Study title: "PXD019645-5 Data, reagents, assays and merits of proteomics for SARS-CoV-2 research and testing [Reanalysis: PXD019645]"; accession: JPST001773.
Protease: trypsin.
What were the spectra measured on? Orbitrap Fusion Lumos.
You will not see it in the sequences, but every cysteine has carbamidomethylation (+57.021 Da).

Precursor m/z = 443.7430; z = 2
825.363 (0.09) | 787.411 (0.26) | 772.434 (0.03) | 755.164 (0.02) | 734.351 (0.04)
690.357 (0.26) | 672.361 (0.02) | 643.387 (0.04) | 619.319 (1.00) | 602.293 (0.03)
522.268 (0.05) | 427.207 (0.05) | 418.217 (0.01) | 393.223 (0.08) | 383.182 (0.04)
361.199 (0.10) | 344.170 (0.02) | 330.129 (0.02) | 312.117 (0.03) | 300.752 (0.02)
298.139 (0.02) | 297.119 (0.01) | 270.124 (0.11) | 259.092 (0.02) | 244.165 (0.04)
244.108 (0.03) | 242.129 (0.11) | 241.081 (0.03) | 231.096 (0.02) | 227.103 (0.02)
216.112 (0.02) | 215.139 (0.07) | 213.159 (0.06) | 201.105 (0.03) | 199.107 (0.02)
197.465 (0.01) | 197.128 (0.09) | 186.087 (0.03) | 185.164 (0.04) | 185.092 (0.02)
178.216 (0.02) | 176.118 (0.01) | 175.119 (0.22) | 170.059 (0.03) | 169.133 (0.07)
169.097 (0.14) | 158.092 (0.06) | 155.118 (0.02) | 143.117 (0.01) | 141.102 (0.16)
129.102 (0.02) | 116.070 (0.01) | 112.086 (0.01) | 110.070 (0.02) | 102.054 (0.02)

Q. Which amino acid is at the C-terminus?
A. It is arginine (R).

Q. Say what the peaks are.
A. immonium E at 102.054; immonium R-NH3 at 112.086; internal PA-CO at 141.102; y(1)-NH3 at 158.092; internal PA at 169.097; a(2) at 169.133; y(1) at 175.119; b(2) at 197.128; internal PE-CO at 199.107; internal PE at 227.103; internal APE at 298.139; y(3) at 393.223; y(4) at 522.268; y(5)-NH3 at 602.293; y(5) at 619.319; y(6) at 690.357; y(7) at 787.411

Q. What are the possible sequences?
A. VPAPEAFR
Est. probability: 0.99